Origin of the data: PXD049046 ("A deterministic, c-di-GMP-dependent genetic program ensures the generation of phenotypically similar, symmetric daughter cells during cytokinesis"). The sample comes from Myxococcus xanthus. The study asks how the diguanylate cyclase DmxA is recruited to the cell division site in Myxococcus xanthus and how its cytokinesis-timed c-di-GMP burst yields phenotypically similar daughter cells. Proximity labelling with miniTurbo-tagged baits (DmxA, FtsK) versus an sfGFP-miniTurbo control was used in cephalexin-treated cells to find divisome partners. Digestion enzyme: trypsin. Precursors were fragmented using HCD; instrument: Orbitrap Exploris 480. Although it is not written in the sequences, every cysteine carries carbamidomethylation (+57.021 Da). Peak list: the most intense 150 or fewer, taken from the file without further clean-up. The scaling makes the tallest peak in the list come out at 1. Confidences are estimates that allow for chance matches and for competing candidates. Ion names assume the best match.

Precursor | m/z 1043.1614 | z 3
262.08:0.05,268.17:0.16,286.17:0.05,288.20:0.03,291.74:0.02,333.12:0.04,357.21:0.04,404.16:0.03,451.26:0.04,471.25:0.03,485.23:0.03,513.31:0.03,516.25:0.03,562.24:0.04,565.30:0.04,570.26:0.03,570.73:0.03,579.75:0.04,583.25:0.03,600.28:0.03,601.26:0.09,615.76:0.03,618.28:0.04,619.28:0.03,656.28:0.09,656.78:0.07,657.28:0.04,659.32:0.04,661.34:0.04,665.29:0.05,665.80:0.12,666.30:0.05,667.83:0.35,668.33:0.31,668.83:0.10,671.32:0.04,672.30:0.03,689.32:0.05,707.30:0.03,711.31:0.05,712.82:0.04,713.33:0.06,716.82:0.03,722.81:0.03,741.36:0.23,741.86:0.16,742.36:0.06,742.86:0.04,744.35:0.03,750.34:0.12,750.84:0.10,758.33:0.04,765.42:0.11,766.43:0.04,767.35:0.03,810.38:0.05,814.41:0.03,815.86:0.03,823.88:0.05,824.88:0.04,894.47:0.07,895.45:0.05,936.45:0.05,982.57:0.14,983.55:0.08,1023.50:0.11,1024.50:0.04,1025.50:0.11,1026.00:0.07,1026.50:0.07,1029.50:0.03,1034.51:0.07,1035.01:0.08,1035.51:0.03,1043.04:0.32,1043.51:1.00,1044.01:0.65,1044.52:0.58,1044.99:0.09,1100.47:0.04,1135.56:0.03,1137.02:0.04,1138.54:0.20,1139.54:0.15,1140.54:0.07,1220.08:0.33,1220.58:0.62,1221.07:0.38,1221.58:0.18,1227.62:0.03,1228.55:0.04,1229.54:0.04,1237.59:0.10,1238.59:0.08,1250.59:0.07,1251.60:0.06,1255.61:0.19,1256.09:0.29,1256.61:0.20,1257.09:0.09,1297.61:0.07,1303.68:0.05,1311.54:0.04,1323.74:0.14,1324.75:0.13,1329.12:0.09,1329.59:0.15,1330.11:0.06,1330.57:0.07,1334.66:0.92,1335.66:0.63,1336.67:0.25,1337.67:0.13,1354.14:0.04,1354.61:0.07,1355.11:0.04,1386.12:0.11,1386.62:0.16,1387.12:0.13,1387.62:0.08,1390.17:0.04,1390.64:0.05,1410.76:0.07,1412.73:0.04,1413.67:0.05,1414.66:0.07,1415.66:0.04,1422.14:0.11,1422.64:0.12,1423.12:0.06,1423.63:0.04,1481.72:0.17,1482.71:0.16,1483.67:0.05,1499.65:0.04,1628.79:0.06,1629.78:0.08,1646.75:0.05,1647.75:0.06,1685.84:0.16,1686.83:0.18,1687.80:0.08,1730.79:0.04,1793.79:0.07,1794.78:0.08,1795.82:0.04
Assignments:
288.20,y2
451.26,y3
565.30,y4
765.42,y6
894.47,y7
1023.50,y8
1138.54,y9
1237.59,y10
1334.66,y11
667.83,y11^2+
1481.72,y12
741.36,y12^2+
1628.79,y13
1685.84,y14
1220.08,y21^2+
1255.61,y22^2+
1329.12,y23^2+
1386.12,y24^2+
286.17,b3
357.21,b4
471.25,b5
618.28,b6
689.32,b7
1100.47,b10
1329.59,b13
1499.65,b15
1646.75,b16
1793.79,b17
1220.58,y10-17
659.32,y11-17^2+
268.17,b3-18
600.28,b6-18
601.26,b6-17
671.32,b7-18
672.30,b7-17
1311.54,b13-18
262.08,internal NM[Oxidation]
333.12,internal ANM[Oxidation]
668.33,y11^2+ iso1
668.83,y11^2+ iso2
741.86,y12^2+ iso1
742.36,y12^2+ iso2
742.86,y12^2+ iso3
1024.50,y8 iso1
1139.54,y9 iso1
1140.54,y9 iso2
1221.58,y10-17 iso1
1238.59,y10 iso1
1335.66,y11 iso1
1336.67,y11 iso2
1337.67,y11 iso3
1386.62,y24^2+ iso1
1387.12,y24^2+ iso2
1387.62,y24^2+ iso3
1482.71,y12 iso1
1629.78,y13 iso1
1647.75,b16 iso1
1794.78,b17 iso1
Proposed peptide: ATIANM[Oxidation]APEYGATIGFFPVDEESLNYLR with a sodium ion in place of a proton (+21.982 Da); the site is not settled - 0.90